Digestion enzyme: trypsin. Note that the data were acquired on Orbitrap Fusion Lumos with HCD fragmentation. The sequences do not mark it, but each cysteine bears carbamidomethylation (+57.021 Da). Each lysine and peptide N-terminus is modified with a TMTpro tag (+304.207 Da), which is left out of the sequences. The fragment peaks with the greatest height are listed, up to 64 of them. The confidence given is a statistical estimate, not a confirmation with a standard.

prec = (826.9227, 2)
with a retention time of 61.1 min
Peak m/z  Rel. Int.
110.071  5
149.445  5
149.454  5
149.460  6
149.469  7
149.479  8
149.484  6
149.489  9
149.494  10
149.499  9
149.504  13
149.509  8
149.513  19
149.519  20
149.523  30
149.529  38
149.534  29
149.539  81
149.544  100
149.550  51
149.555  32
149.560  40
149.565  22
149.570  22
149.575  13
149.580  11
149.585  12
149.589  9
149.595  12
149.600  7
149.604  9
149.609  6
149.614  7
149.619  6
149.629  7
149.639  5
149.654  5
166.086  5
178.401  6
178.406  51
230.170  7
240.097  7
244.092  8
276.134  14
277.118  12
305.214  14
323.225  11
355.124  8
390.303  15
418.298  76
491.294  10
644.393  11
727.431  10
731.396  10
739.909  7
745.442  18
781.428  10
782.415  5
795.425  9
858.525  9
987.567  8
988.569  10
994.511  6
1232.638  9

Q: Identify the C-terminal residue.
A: It is phenylalanine (F).

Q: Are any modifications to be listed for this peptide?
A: None.

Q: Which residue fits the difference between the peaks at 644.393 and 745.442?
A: Difference 101.049, in line with threonine (T) (residue mass 101.048).

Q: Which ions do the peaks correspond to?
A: y(1) +F at 166.09, b(1) +I at 418.30, b(3) +PE at 644.39, b(4) +T at 745.44, b(5) +L at 858.53, b(6) +E at 987.57, y(2)-H2O at 276.13, y(2)-NH3 at 277.12, b(4)-H2O at 727.43, a(1) at 390.30, intact tag at 305.21

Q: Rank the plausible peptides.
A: IPETLEEDQQF (very strong, 99%)

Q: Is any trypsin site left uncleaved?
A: No, none.